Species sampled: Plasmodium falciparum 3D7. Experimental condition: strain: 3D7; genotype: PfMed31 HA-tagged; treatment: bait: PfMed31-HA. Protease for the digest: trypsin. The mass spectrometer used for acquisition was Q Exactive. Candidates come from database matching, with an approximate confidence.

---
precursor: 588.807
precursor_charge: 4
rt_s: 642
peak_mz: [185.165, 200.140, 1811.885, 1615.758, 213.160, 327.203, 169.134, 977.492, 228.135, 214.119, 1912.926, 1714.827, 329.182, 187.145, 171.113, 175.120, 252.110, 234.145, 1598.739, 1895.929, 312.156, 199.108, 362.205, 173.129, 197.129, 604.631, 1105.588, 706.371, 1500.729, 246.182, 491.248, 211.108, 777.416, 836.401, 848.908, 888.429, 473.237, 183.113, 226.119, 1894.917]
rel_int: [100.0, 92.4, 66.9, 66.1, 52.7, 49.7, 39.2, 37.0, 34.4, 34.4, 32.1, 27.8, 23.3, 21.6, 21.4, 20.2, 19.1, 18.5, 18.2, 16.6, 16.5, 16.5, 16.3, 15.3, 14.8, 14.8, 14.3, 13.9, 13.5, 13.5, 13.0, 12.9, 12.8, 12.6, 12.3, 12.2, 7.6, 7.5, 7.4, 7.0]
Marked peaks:
mz,ion
234.145,y2 +SK
362.205,y3 +Q
491.248,y4 +E
706.371,y6 +SK
777.416,y7 +A
977.492,y9 +AE
1105.588,y10 +K
1500.729,y13 +EEH
1615.758,y14 +N[Deamidated]
1714.827,y15 +V
1811.885,y16 +P
604.631,y16³⁺
1912.926,y17 +T
213.160,b2 +IV
327.203,b3 +N
473.237,y4-H2O
1598.739,y14-NH3
848.908,y15-H2O²⁺
1894.917,y17-H2O
185.165,a2
169.134,internal PV-CO
171.113,internal TP-CO
197.129,internal PV
199.108,internal TP
200.140,internal KA
214.119,internal VN
228.135,internal NI
312.156,internal PVN[Deamidated]
329.182,internal NIT
Peptide candidates:
1. IVNITPVN[Deamidated]EEHKAEASKEQSK (90%)
Modified residues: deamidation on N8
Molecular formula: C100H166N28O37
Monoisotopic mass: 2351.1969 Da
Cleavages seen: 14 of 20
Protein's organism: Plasmodium falciparum
Neutral mass: 2351.199 Da